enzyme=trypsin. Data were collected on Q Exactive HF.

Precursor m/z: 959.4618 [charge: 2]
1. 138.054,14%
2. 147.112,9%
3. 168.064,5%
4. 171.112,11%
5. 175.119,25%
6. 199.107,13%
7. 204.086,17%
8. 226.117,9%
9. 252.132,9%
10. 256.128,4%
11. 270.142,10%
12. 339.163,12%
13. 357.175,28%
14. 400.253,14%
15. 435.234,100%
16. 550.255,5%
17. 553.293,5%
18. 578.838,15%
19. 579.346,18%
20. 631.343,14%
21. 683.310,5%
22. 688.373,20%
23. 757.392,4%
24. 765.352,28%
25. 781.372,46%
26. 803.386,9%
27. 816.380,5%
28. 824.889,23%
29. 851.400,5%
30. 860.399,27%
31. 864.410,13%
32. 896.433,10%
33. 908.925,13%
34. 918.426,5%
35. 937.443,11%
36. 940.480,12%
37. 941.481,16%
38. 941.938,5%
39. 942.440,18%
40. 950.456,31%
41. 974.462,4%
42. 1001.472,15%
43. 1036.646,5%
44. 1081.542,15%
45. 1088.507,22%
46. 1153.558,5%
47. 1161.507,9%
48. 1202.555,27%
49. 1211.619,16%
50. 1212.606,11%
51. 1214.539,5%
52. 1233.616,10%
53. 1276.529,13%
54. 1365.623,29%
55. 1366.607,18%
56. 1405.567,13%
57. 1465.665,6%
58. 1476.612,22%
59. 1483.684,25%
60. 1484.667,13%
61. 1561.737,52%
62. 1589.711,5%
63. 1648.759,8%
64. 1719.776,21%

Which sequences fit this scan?
TPASPVYNSHVSQDPYR, probability 99%

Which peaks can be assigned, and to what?
| m/z | ion |
|---|---|
| 171.112 | a2 |
| 175.119 | y1 |
| 199.107 | b2 |
| 252.132 | b3-H2O |
| 256.128 | PAS internal |
| 270.142 | b3 |
| 339.163 | b4-H2O |
| 357.175 | b4 |
| 435.234 | y3 |
| 550.255 | y4 |
| 553.293 | b6 |
| 683.310 | y11^2 |
| 765.352 | y6 |
| 781.372 | y13^2 |
| 816.380 | y14-NH3^2 |
| 824.889 | y14^2 |
| 851.400 | y15-H2O^2 |
| 860.399 | y15^2 |
| 864.410 | y7 |
| 908.925 | y16^2 |
| 950.456 | p-H2O^2 |
| 1001.472 | y8 |
| 1088.507 | y9 |
| 1153.558 | b11 |
| 1202.555 | y10 |
| 1365.623 | y11 |
| 1465.665 | b14-H2O |
| 1483.684 | b14 |
| 1561.737 | y13 |
| 1648.759 | y14 |
| 1719.776 | y15 |

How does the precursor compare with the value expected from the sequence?
Calc. m/z 959.4581, error +3.8 ppm.

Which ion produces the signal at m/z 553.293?
Ion: b6. m/z: 553.293. Corresponds to the first 6 residues (TPASPV), charge 1+.

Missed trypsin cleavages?
No site was missed.

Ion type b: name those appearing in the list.
b2, b3, b4, b6, b11 and b14.